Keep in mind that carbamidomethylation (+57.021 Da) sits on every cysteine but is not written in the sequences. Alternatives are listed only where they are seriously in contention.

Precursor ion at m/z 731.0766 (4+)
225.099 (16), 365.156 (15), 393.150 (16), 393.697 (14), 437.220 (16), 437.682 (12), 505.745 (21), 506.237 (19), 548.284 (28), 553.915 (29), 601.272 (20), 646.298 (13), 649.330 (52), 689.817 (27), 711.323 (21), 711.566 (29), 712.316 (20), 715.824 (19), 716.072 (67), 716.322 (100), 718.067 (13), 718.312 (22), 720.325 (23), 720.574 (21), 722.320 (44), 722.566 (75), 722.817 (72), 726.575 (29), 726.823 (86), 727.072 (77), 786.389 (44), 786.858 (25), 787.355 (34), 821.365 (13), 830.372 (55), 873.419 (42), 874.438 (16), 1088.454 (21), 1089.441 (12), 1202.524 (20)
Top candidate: QGSHHEQSVDR(+0.98)SGHSGSHHSHTTSQGR
Estimated probability: 30%
Runners-up: QGSHHEQSVDRSGHSGSHHSHTTSQGR with an M+1 precursor, 10%
What each peak is under the best match:
- 548.284: y5+
- 649.330: y6+
- 786.389: y7+
- 393.697: y7++
- 873.419: y8+
- 437.220: y8++
- 505.745: y9++
- 646.298: y12++
- 689.817: y13++
- 786.858: y15++
- 830.372: y16++
- 553.915: y16+++
- 821.365: y16-H2O++
- 393.150: b4-NH3+
- 437.682: b8-NH3++
- 1088.454: b10-NH3+
- 726.575: precursor-H2O++++
- 726.823: precursor-NH3++++
- 225.099: internal-SH
- 727.072: precursor-NH3++++ M+1
- 787.355: y15++ M+1

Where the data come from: Sample from Homo sapiens. Sample details: material: reconstructed human epidermis; treatment: phthalic anhydride (13C). Digestion was done with trypsin. Instrument of acquisition: Q Exactive HF.